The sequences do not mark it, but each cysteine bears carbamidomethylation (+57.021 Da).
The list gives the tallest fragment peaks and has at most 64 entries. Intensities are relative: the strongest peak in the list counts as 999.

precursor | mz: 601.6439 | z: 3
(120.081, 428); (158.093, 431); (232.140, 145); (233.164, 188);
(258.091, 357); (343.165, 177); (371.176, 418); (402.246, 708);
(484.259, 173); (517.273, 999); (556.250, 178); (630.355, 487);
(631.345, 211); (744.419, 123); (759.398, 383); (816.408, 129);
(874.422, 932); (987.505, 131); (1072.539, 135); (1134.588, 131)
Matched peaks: y2 +GR (232.140) | y4 +AV (402.246) | y5 +D (517.273) | y6 +I (630.355) | y7 +E (759.398) | y8 +D (874.422) | y9 +I (987.505) | y10 +F (1134.588) | b5 (556.250) | b7 +IF (816.408) | a2 (158.093) | int(PC) (258.091) | int(PCI) (371.176) | int(PCII) (484.259) | Imm-F (120.081)
Hits:
1. NAPCIIFIDEIDAVGR | 99%
Formula: C79H127N21O25S | Theoretical neutral mass: 1801.9033 Da | Precursor mass error: +3.7 ppm | Matched intensity: 88% | From protein: ATP-dependent zinc metalloprotease FtsH (ftsH, Q57BI9) | Position in protein: 248-263 | Taxon: Brucella abortus | Observed mass: 1801.910 Da

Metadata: Taxon: Brucella abortus. The sample: strain: 104-M; material: cells. Protein cleavage by trypsin. These spectra were measured on Q Exactive.